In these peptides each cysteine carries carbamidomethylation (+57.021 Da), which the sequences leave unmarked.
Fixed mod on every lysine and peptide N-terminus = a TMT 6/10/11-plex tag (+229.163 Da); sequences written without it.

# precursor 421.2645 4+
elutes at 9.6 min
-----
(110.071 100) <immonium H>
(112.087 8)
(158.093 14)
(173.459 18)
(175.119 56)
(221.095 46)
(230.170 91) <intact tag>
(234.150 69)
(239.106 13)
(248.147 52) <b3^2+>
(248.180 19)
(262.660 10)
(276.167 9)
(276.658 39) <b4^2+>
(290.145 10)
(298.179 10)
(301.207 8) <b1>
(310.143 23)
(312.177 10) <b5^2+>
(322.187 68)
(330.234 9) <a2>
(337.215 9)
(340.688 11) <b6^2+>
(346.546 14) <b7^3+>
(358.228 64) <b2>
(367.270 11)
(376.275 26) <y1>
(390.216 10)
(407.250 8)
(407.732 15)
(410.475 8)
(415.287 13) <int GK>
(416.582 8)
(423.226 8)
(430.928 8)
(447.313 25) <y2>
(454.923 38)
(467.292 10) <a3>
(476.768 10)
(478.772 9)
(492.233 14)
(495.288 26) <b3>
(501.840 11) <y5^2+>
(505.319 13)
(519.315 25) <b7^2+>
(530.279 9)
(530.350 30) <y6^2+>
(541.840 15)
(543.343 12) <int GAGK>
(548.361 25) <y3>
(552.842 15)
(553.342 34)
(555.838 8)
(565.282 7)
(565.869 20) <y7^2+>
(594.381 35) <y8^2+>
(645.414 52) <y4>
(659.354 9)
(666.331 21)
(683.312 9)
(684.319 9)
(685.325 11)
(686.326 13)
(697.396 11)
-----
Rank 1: AGHGAGKPTAK, probability 99%
Modified residues: only the fixed ones | Chemical formula: C66[13C]12H131N18[15N]3O19 | Calculated mass: 1681.0244 Da | Mass error: +2.7 ppm | Bond coverage: 10 of 10 | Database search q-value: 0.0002 | Protein match: Prolyl endopeptidase (PREP, P48147) | Location: 678-688 | Species: Homo sapiens | Residues whose order the peaks leave open: none

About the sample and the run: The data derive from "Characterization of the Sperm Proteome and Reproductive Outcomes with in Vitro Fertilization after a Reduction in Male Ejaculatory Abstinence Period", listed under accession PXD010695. The sample was prepared from Homo sapiens. Sample details: material: sperm from semen; clinical group: normal. The digestion used trypsin. MS/MS on Orbitrap Fusion, fragmentation by HCD.